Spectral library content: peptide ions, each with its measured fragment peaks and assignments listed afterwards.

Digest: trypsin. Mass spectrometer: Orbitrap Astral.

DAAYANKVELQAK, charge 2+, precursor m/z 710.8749
187.071=100 b2
258.108=88 b3
1000.577=46 y9
617.841=38 y11^2
218.149=31 y2
136.076=29 imm Y
588.333=28 y5
459.292=28 y4
582.323=26 y10^2
929.540=24 y8
421.172=23 b4
159.076=22 a2
1164.645=22
1110.465=22
Certainty: 99%

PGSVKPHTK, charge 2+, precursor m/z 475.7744
466.768=100 p-18^2
159.112=81 internal SV-28
265.960=67
178.053=60
482.271=43 y4
853.487=41 y8
155.081=37 b2
248.160=34 y2
457.951=33
427.248=33 y8^2
129.102=31 y1-18
187.107=31 internal SV
444.222=29
147.112=29 y1
457.763=28
242.113=28 b3
264.961=27
398.737=25 y7^2
402.720=25 b8^2
127.086=23 a2
703.387=22 b7
796.468=22 y7
389.732=21 y7-18^2
175.118=21
586.799=21
618.296=20
297.929=19
263.944=19
547.259=19
466.272=18
110.071=17 imm H
295.916=16
262.936=16
822.448=15
610.367=15 y5
235.118=15 internal PH
301.129=15
469.276=15 b5
418.242=15 y8-18^2
651.312=14
586.296=14
464.261=14 y4-18
298.922=13
709.435=13 y6
Certainty: 99%

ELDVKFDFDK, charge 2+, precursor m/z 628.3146
215.139=100 a2
129.102=100 y1-18
671.301=77 y5
619.308=74 p-18^2
147.113=62 y1
130.086=59 y1-17
262.139=54 y2
197.128=48
1013.492=47 y8
799.400=47 y6
409.208=45 y3
340.150=43 b3-18
136.076=40
898.465=33 y7
400.203=31 y6^2
243.133=27 b2
120.081=26 imm F
358.161=26 b3
Certainty: 99%